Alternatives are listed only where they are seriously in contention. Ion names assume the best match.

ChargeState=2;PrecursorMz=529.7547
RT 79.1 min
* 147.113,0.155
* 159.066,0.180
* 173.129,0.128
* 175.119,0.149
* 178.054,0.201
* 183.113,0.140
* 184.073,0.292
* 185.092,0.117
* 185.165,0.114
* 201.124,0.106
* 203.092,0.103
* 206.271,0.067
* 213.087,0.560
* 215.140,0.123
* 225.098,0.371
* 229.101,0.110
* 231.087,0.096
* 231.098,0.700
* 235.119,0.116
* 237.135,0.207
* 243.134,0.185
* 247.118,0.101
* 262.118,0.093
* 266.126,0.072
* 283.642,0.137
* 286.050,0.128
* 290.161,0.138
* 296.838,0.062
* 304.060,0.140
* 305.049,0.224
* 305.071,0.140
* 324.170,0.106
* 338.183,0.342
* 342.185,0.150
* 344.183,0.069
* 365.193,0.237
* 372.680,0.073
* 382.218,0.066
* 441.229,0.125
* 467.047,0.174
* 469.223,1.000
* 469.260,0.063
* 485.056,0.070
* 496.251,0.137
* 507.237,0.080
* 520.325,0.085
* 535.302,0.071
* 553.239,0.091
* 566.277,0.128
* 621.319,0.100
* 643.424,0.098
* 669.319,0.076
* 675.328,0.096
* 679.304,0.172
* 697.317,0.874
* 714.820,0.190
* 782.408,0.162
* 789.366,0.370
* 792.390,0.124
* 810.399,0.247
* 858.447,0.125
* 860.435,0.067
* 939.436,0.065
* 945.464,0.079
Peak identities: {"225.10": "b2 +HS", "338.18": "b3 +L", "469.22": "b4 +M", "566.28": "b5 +P", "283.64": "b5++", "697.32": "b6 +M", "810.40": "b7 +L", "939.44": "b8 +E", "231.10": "y2-H2O", "344.18": "y3-H2O", "679.30": "b6-H2O", "792.39": "b7-H2O", "441.23": "a4", "669.32": "a6", "782.41": "a7", "342.19": "int. LMP"}
Putative peptide: HSLMPMLET - 99%
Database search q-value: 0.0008
Protein's organism: Mus musculus
Neutral mass: 1057.495 Da
Specificity: one end was not made by the enzyme
Residues the ladder does not order: H1-S2

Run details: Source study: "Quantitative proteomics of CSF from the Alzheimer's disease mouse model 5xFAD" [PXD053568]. The sample was taken from Mus musculus. Experimental condition: material: cerebrospinal fluid. The proteins had been digested by trypsin. How were the spectra acquired? On Q Exactive HF, using HCD.